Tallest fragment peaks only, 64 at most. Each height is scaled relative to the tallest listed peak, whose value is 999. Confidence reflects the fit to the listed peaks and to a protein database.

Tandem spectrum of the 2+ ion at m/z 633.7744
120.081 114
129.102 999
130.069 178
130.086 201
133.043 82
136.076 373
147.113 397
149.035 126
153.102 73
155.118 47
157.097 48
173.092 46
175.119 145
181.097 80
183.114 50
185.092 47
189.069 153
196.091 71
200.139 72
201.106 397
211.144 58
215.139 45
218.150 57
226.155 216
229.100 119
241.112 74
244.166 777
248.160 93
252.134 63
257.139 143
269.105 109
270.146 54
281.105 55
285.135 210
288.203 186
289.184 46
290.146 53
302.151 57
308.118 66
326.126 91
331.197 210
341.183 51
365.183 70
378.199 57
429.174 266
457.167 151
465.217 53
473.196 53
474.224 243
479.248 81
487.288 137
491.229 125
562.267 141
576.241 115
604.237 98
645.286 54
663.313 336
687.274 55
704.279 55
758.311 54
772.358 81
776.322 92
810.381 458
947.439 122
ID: MGMHFTAC[Carbamidomethyl]SPK, 0.99
Mods: carbamidomethylation on C8 | Formula: C53H83N15O15S3 | Theoretical neutral mass: 1265.5355 Da | Mass error: -1.0 ppm | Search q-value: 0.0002 | From protein: Ornithine carbamoyltransferase, catabolic (arcB, Q73P70) | Position in protein: 187-197 | Order not shown by the fragments: M1-G2
Peak identities:
120.081: immonium F
129.102: y1-18
130.086: y1-17
133.043: immonium C(cam)
147.113: y1
157.097: int(SP-28)
173.092: int(TA)
185.092: int(SP)
189.069: b2
226.155: y2-18
241.112: int(MH-28)
244.166: y2
257.139: int(HF-28)
269.105: int(MH)
285.135: int(HF)
326.126: int(GMH)
331.197: y3
429.174: a4
457.167: b4
465.217: y8-18^2
473.196: int(GMHF)
474.224: y8^2
491.229: y4
562.267: y5
576.241: a5
604.237: b5
663.313: y6
687.274: b6-18
758.311: b7-18
776.322: b7
810.381: y7
947.439: y8

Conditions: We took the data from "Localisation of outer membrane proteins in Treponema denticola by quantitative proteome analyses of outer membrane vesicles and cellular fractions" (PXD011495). The analysed material came from Treponema denticola ATCC 35405. The sample: strain: ATCC 35405. Peptides were generated by digestion with trypsin. Spectra were acquired on Q Exactive.